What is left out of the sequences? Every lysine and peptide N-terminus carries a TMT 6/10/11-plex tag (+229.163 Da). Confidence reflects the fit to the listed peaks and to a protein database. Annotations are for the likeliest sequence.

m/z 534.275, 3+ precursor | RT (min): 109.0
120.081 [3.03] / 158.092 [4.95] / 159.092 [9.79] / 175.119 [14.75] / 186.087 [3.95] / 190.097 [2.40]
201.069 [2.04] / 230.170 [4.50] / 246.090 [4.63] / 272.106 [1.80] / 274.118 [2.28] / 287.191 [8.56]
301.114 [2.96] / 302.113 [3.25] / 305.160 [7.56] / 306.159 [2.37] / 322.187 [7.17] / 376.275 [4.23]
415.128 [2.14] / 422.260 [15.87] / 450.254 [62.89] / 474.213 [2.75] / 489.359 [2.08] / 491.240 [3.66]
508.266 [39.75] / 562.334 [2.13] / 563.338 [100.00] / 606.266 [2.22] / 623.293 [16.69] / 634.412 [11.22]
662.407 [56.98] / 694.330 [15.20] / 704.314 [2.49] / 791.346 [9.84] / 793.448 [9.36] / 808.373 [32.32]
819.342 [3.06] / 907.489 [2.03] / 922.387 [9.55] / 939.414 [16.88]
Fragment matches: 175.119: y1+, 322.187: y2+, 508.266: y3+, 623.293: y4+, 694.330: y5+, 808.373: y6+, 939.414: y7+, 287.191: b1+, 450.254: b2+, 563.338: b3+, 662.407: b4+, 793.448: b5+, 907.489: b6+, 158.092: y1-NH3+, 305.160: y2-NH3+, 491.240: y3-NH3+, 606.266: y4-NH3+, 791.346: y6-NH3+, 922.387: y7-NH3+, 422.260: a2+, 634.412: a4+, 186.087: internal NA, 246.090: internal MN, 274.118: internal DW-CO, 301.114: internal NAD, 302.113: internal DW, 120.081: immonium F, 159.092: immonium W, 230.170: tag ion
Possible sequences:
1. GYLVMNADWFR: 99%
Chemical formula: C72[13C]4H110N17[15N]O18S
Calculated monoisotopic mass: 1599.8071 Da
Explained intensity: 95%
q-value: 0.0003
Protein match: Bleomycin hydrolase (Dmel\CG1440, X2JEJ0)
Location: 502-512
Order taken from the database: none

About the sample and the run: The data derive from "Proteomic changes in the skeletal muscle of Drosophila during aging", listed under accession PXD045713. Material from Drosophila melanogaster was analysed. Sample conditions: run type: fraction series; strain: w1118; material: thorax (skeletal muscle), male; mixed conditions: age 1 week and 8 weeks; fraction: 13. Cleaved with trypsin. The spectra come from Orbitrap Fusion, and fragmentation was by HCD.